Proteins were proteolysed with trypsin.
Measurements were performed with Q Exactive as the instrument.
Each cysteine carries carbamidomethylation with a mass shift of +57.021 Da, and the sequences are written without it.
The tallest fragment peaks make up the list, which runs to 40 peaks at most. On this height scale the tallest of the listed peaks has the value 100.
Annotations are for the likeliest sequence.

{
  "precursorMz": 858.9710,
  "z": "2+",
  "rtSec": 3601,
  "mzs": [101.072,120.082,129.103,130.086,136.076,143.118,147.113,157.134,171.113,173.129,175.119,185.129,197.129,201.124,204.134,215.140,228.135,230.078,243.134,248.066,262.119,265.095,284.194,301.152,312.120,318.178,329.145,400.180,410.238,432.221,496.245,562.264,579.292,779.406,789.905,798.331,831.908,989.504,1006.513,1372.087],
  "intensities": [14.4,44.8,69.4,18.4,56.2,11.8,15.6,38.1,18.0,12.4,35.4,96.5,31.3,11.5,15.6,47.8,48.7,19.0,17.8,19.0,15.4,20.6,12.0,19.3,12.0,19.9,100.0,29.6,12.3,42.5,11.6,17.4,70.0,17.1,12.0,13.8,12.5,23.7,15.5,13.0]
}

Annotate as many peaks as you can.
  147.11 y1
  204.13 y2
  318.18 y3
  432.22 y4
  579.29 y5
  779.41 y7
  185.13 b2
  284.19 b3
  129.10 y1-H2O
  130.09 y1-NH3
  301.15 y3-NH3
  562.26 y5-NH3
  989.50 y9-NH3
  496.25 b5-NH3
  157.13 a2
  143.12 internal-AV-CO
  171.11 internal-AV
  173.13 internal-VT-CO
  201.12 internal-VT
  228.14 internal-VQ
  230.08 internal-ND
  262.12 internal-FN
  329.15 internal-VND
  101.07 imm. Q
  120.08 imm. F

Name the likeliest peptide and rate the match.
{"LAVNDVVQVTVFNNGK": "99%"}

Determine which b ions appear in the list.
b2 and b3.

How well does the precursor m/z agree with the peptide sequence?
Taking 858.9676 as the calculated m/z, the error equals +4.0 ppm.

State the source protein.
DNA-directed RNA polymerase subunit delta (HMPREF9195_01507, A0AA87NLR2, Treponema medium), residues 232 to 247.

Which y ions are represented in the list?
y1, y2, y3, y4, y5 and y7.